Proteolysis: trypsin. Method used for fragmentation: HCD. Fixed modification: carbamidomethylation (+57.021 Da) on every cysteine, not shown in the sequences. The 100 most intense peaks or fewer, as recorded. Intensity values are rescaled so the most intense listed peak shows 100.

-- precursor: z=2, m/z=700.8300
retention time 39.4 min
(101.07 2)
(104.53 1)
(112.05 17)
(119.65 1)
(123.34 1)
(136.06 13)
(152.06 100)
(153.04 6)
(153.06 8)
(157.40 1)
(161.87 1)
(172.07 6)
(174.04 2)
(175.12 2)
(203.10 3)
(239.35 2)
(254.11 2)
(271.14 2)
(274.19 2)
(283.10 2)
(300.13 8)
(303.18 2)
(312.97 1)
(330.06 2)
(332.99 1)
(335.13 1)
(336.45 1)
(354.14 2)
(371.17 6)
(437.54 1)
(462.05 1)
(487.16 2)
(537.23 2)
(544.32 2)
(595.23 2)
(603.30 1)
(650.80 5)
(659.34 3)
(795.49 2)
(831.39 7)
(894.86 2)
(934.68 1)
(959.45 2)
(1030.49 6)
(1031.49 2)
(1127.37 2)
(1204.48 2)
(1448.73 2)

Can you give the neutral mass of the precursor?
With 1.00728 as the proton mass, (m/z − 1.00728) × 2 = 1399.645 Da.

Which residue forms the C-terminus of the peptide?
It is arginine (R).

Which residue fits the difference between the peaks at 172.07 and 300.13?
Gap of 128.06 observed, consistent with residue mass 128.06 for glutamine (Q).

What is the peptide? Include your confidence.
{"(+43.01)-QQAAQGDDAGLQR": 0.99}

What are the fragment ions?
b2 at 300.13; y8 at 831.39; y10 at 1030.49; b1 at 172.07; b3 at 371.17; y6 at 659.34; y1 at 175.12; y9 at 959.45; b3-NH3 at 354.14; b2-NH3 at 283.10; y10 M+1 at 1031.49; int(QAA) at 271.14; y2 at 303.18; imm(Q) at 101.07; y5 at 544.32

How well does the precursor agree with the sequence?
Calculated m/z: 700.8293; error: +1.0 ppm.

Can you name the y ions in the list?
y1, y2, y5, y6, y8, y9 and y10.

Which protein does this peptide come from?
Utrophin (UTRN, P46939), residues 1042 to 1054.

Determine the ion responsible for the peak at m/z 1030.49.
Identity of m/z 1030.49: y10 - the last 10 residues (AQGDDAGLQR), charge 1+.